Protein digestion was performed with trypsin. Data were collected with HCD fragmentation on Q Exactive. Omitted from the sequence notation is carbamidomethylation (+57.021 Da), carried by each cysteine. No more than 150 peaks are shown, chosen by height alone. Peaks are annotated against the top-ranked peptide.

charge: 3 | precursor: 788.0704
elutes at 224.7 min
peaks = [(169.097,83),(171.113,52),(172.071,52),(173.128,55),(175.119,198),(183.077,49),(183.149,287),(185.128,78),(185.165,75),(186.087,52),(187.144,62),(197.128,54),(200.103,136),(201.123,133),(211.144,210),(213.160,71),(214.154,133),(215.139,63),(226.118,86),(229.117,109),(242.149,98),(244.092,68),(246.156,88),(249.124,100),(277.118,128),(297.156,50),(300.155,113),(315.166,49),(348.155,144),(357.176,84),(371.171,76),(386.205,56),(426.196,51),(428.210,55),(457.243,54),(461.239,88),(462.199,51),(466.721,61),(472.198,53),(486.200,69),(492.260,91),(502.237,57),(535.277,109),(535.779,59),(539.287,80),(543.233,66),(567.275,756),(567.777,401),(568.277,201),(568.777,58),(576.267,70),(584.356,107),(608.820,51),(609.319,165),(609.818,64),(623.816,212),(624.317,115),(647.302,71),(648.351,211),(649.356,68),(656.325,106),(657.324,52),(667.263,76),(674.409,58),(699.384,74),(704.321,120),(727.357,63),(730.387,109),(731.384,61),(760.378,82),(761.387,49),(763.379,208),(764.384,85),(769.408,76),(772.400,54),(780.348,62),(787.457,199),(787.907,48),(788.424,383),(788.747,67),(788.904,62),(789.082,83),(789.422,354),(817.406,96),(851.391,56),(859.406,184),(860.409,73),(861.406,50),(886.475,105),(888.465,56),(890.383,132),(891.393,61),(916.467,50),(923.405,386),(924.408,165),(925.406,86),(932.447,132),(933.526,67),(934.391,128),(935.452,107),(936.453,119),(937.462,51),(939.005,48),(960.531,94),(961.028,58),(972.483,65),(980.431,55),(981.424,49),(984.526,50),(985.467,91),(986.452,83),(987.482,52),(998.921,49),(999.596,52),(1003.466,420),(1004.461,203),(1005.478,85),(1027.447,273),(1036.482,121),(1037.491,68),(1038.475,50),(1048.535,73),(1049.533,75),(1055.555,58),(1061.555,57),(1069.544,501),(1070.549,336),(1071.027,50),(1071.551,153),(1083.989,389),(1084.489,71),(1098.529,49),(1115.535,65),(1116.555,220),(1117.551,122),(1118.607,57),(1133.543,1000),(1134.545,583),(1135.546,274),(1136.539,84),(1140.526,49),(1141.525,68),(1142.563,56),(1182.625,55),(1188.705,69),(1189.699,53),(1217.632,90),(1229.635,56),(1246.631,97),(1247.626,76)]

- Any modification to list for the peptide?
  Yes, oxidation on M18.

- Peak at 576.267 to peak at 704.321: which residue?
  A difference of 128.054 is observed; it matches glutamine (Q), residue mass 128.059.

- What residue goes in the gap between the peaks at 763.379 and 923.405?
  Observed 160.026, residue mass 160.031, matched to cysteine (C) with carbamidomethylation.

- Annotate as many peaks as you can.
  175.12 is y1 +R | 246.16 is y2 +A | 492.26 is y4 +M(ox)V | 648.35 is y6 +GV | 763.38 is y7 +D | 923.41 is y8 +C | 1036.48 is y9 +L | 1133.54 is y10 +P | 567.28 is y10 2+ | 1246.63 is y11 +L | 623.82 is y11 2+ | 277.12 is b2 +FE | 348.16 is b3 +A | 461.24 is b4 +I | 576.27 is b5 +D | 704.32 is b6 +Q | 817.41 is b7 +I | 1003.47 is b9 +DA | 1116.56 is b10 +I | 1229.64 is b11 +L | 859.41 is y8-CH4SO | 1069.54 is y10-CH4SO | 1115.54 is y10-H2O | 535.28 is y10-CH4SO 2+ | 1182.63 is y11-CH4SO | 985.47 is b9-H2O | 986.45 is b9-NH3 | 249.12 is a2 | 171.11 is int(VA) | 183.15 is int(LP-CO) | 185.13 is int(AI) | 201.12 is int(ID-CO) | 211.14 is int(LP) | 214.15 is int(QI-CO) | 229.12 is int(ID) | 242.15 is int(QI) | 244.09 is int(DQ) | 300.16 is int(AID) | 357.18 is int(IDQ) | 371.17 is int(PLC) | 428.21 is int(AIDQ) | 486.20 is int(PLCD) | 535.78 is y10-CH4SO 2+ isotope | 567.78 is y10 2+ isotope | 568.28 is y10 2+ 2nd isotope | 568.78 is y10 2+ 3rd isotope | 624.32 is y11 2+ isotope | 649.36 is y6 isotope | 764.38 is y7 isotope | 860.41 is y8-CH4SO isotope | 861.41 is y8-CH4SO 2nd isotope | 924.41 is y8 isotope | 925.41 is y8 2nd isotope | 1004.46 is b9 isotope | 1037.49 is y9 isotope | 1070.55 is y10-CH4SO isotope | 1071.55 is y10-CH4SO 2nd isotope | 1117.55 is b10 isotope | 1134.55 is y10 isotope | 1135.55 is y10 2nd isotope | 1136.54 is y10 3rd isotope | 1247.63 is y11 isotope

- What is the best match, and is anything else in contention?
  FEAIDQIDAILPLCDGVM(ox)VAR (0.90)

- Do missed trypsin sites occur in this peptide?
  No missed sites.